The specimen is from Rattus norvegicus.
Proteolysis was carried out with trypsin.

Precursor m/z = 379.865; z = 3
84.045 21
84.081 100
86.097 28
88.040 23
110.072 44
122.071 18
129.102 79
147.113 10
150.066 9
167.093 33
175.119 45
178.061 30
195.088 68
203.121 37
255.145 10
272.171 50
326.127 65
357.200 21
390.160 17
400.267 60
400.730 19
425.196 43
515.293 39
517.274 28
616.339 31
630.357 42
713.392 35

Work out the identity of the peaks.
175.119: y1 +R, 272.171: y2 +P, 400.267: y3 +K, 515.293: y4 +D, 616.339: y5 +T, 713.392: y6 +P, 357.200: y6^2, 195.088: b2 +GH, 326.127: b3 +M, 425.196: b4 +V, 255.145: y2-NH3, 167.093: a2, 84.081: imm(K-NH3), 88.040: imm(D), 110.072: imm(H)

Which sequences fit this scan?
GHMVPTDKPR, very strong, 99%

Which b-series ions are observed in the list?
b2, b3 and b4.